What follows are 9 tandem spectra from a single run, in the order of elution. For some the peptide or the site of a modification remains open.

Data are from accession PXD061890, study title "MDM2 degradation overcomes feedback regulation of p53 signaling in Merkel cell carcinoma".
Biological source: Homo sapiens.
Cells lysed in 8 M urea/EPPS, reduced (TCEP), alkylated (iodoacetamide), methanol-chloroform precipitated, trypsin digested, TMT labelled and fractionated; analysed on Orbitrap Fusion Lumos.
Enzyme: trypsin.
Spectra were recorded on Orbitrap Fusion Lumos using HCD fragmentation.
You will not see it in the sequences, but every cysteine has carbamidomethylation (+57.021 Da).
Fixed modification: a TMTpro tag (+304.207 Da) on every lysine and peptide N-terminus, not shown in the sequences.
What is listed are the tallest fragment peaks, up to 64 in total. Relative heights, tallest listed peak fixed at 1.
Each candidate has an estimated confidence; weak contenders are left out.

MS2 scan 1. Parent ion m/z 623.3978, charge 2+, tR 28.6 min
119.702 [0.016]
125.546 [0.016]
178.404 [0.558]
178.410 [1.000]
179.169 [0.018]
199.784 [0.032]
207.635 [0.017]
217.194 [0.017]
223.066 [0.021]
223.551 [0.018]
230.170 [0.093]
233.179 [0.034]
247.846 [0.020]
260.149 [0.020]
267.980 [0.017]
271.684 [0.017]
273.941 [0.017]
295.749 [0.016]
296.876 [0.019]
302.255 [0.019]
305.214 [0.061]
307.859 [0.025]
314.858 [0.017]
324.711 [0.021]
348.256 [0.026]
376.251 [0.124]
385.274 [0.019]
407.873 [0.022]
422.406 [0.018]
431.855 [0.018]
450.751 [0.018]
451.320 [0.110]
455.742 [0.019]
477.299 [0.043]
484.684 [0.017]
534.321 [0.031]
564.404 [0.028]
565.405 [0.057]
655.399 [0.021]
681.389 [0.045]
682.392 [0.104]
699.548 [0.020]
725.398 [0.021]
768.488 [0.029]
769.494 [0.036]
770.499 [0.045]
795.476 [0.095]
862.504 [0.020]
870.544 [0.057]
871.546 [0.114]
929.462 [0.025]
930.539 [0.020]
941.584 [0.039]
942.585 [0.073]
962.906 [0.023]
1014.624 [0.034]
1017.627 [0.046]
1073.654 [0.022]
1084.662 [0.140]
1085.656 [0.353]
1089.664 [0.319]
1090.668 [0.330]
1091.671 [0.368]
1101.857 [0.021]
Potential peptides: none found
Observed mass: 1244.781 Da

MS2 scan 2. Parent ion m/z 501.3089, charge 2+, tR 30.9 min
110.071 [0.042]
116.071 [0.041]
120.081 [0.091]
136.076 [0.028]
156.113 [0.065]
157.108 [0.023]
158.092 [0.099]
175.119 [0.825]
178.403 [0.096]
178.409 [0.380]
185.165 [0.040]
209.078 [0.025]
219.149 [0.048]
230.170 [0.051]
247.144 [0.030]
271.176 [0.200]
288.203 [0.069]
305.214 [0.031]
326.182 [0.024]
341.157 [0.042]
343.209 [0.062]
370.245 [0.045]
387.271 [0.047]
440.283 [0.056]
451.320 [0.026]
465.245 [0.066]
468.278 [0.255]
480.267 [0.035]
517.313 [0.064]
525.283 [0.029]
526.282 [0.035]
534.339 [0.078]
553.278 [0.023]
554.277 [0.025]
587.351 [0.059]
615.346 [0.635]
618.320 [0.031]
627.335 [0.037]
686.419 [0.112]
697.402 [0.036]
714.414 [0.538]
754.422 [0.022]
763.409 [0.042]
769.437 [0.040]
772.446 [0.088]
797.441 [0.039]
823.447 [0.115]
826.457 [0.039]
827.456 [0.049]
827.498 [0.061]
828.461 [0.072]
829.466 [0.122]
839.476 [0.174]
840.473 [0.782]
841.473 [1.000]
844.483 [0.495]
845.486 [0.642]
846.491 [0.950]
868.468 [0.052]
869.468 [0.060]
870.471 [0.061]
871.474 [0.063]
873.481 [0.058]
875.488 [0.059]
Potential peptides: unknown
Observed mass: 1000.603 Da

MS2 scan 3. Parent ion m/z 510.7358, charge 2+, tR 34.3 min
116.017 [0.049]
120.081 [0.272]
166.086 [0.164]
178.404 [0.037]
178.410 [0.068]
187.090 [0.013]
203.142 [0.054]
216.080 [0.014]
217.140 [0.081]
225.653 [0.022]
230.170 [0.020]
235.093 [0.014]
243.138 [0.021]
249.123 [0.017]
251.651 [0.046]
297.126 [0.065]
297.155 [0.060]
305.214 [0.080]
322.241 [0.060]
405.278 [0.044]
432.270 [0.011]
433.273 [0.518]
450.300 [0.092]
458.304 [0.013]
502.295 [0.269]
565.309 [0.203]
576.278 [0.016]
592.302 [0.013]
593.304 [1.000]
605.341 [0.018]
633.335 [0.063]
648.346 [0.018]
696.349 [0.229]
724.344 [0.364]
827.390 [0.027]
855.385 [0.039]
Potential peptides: unidentified
Observed mass: 1019.457 Da

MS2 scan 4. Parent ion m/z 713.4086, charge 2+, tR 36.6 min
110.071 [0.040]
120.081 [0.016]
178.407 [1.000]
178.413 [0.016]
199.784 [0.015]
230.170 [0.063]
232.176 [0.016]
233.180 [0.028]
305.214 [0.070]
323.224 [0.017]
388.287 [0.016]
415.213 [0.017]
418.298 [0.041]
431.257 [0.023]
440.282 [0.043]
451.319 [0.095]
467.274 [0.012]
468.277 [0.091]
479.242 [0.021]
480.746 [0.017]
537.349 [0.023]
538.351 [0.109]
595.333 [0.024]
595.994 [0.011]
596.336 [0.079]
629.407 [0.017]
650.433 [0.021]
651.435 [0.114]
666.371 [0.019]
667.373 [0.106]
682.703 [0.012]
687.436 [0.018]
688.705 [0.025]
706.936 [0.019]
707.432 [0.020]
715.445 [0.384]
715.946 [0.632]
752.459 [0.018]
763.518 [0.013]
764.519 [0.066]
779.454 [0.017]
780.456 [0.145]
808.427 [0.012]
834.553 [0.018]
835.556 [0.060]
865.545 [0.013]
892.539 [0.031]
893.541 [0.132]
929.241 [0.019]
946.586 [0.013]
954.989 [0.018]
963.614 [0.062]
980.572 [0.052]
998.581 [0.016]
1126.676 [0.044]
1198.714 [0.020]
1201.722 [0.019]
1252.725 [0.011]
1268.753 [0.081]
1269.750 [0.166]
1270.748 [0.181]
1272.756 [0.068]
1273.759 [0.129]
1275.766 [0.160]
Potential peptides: no peptide assigned
Observed mass: 1424.803 Da

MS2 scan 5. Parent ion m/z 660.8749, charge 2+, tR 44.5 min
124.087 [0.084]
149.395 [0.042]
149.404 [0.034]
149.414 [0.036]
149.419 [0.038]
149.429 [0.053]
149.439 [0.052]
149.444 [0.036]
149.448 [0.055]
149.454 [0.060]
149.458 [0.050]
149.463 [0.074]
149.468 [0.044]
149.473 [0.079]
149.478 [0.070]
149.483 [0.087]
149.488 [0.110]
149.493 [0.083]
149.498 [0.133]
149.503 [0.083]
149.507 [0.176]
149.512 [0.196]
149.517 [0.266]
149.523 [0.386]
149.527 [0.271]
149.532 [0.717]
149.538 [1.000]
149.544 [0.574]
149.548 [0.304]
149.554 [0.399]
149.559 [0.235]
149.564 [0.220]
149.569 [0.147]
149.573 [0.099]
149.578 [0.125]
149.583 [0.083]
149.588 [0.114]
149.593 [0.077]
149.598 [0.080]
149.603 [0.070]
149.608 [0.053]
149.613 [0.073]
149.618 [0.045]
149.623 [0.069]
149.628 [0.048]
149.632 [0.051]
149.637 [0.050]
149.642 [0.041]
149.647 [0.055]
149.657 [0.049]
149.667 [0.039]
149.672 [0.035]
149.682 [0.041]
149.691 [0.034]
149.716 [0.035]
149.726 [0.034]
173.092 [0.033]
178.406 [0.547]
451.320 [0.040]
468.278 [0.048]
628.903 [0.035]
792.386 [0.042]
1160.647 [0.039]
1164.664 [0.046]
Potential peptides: no confident match
Observed mass: 1319.735 Da

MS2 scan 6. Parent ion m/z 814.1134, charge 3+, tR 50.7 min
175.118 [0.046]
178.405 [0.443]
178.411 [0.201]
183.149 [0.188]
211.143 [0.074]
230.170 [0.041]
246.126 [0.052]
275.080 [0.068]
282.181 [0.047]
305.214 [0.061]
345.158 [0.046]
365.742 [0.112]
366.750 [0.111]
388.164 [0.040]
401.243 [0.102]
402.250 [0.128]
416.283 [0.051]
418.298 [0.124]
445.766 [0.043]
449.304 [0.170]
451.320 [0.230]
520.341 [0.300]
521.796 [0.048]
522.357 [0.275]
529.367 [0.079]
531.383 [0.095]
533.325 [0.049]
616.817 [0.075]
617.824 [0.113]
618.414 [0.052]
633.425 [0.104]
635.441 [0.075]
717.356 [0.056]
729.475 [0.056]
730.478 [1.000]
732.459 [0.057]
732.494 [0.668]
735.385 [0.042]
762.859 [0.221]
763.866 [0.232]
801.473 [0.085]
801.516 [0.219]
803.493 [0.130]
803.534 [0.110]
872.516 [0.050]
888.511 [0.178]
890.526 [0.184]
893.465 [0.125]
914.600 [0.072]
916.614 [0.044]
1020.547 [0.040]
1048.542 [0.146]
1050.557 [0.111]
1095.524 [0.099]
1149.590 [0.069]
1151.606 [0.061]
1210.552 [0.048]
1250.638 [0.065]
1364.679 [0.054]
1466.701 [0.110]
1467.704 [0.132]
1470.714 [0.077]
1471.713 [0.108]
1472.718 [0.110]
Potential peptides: none found
Observed mass: 2439.318 Da

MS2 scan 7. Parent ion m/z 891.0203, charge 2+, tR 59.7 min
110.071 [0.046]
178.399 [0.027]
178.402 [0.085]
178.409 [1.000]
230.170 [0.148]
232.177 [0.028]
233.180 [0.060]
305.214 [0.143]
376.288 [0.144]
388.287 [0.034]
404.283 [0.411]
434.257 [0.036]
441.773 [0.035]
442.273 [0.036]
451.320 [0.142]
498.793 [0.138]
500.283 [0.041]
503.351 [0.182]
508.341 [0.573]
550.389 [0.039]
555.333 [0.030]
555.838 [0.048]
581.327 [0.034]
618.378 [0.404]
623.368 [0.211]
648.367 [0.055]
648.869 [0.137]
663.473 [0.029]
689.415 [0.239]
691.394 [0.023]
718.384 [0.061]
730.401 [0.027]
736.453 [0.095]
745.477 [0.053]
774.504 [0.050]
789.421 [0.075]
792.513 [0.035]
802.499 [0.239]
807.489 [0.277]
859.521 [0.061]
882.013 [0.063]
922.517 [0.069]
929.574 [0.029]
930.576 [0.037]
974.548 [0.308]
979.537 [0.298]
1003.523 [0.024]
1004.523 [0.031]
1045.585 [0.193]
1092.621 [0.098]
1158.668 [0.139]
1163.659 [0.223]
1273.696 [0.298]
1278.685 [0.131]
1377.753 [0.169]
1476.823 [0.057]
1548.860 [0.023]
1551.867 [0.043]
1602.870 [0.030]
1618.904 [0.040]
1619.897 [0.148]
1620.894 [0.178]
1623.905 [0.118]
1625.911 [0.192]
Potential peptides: unassigned
Observed mass: 1780.026 Da

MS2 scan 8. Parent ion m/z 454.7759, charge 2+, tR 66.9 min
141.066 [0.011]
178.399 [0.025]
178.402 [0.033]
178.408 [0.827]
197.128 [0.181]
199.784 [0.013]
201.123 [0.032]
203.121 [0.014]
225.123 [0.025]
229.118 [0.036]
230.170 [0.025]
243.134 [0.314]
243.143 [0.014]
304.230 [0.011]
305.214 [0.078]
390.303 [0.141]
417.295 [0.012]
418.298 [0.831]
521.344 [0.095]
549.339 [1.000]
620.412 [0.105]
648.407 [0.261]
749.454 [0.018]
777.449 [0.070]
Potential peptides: unassigned
Observed mass: 907.537 Da

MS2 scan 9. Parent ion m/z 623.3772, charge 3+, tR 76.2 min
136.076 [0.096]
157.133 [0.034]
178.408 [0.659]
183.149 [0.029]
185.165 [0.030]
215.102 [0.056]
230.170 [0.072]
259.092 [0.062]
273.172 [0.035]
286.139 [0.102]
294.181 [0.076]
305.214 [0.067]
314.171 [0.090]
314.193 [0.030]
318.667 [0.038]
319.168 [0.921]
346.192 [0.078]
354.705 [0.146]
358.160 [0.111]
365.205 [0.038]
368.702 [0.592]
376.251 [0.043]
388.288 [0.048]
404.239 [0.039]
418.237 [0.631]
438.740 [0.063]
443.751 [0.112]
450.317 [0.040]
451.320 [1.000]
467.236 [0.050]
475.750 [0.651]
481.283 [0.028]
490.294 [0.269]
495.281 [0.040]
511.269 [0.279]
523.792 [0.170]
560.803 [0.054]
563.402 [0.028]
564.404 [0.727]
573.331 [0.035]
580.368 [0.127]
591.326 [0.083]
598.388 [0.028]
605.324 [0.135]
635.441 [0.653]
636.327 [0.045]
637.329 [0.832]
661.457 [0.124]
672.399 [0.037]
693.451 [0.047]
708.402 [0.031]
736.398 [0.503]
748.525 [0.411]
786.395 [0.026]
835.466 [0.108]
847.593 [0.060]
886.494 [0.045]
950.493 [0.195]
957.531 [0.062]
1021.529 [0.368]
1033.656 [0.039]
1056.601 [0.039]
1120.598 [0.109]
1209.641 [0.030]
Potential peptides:
1) ENSTERVIAIK (speculative, 30%)
Observed mass: 1867.110 Da
Fragment ions: 305.214 whole tag | 451.320 y1 | 511.269 b6²⁺ | 560.803 b7²⁺ | 564.404 y2 | 635.441 y3 | 748.525 y4 | 847.593 y5 | 1021.529 b6 | 1120.598 b7